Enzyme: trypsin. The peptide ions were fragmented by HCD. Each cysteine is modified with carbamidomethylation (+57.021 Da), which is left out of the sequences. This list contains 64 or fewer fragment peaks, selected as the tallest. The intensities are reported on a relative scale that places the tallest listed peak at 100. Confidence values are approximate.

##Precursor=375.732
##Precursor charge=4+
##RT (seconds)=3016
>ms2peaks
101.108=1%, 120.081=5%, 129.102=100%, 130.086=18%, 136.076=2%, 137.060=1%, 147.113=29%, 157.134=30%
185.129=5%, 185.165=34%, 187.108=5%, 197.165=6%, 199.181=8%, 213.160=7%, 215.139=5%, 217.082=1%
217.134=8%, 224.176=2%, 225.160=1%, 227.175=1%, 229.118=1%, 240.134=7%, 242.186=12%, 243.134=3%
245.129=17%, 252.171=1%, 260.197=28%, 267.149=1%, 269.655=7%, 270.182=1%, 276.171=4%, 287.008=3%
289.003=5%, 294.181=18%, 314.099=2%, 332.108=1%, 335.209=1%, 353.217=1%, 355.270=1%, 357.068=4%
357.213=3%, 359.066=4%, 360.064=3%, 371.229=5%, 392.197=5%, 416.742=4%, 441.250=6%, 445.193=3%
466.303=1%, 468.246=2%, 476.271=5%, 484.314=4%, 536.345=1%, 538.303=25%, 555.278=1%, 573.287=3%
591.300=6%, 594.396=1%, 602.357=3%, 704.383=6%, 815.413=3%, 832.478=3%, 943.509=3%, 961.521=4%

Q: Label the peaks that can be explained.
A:
ion	m/z
y1 +K	147.113
y2 +L	260.197
y4 +TD	476.271
y5 +D	591.300
y6 +L	704.383
y7 +K	832.478
y7++	416.742
y8 +E	961.521
b2 +AL	185.129
y1-H2O	129.102
y1-NH3	130.086
y2-H2O	242.186
y3-H2O	357.213
y5-H2O	573.287
y8-H2O	943.509
a2	157.134
parent-H2O++++	371.229
internal DTD-H2O	314.099
internal DTD	332.108
internal LLK	355.270
internal LDTD	445.193
internal LKLE	484.314
Imm-K	101.108

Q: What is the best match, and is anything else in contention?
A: ALLKLEKLDTDLK, 99%